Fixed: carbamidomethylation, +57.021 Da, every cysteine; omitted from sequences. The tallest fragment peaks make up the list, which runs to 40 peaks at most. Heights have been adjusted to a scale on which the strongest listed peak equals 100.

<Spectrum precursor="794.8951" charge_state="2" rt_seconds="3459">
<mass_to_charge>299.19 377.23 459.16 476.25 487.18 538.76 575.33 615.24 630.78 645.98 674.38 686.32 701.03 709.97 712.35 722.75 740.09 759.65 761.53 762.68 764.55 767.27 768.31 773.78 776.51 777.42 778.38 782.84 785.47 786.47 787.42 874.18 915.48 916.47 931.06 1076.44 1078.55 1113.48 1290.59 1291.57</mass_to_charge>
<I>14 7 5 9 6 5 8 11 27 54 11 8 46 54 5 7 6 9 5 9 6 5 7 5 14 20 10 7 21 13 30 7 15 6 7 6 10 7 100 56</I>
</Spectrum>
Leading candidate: AVQPDYQPDVVTEK - 0.99
Mods: none | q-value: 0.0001 | Species: Magallana gigas | Neutral mass: 1587.776 Da | Residues the ladder does not order: P4-D5, P8-D9, T12-K14
Peak annotations: 1290.59 y11 | 1291.57 y11 M+1 | 709.97 y12++ | 645.98 y11++ | 701.03 y12-H2O++ | 787.42 y7 | 915.48 y8 | 299.19 b3 | 674.38 b6 | 1078.55 y9 | 759.65 y13++ | 476.25 y4 | 575.33 y5 | 377.23 y3 | 1113.48 b10 | 916.47 y8 M+1 | 459.16 y4-NH3

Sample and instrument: Organism(s): Magallana gigas. Sample conditions: material: gill mitochondria; extract: phosphoprotein-enriched mitochondrial proteins. enzyme=trypsin. Ions fragmented via CID. Fragment tolerance: 0.5 m/z.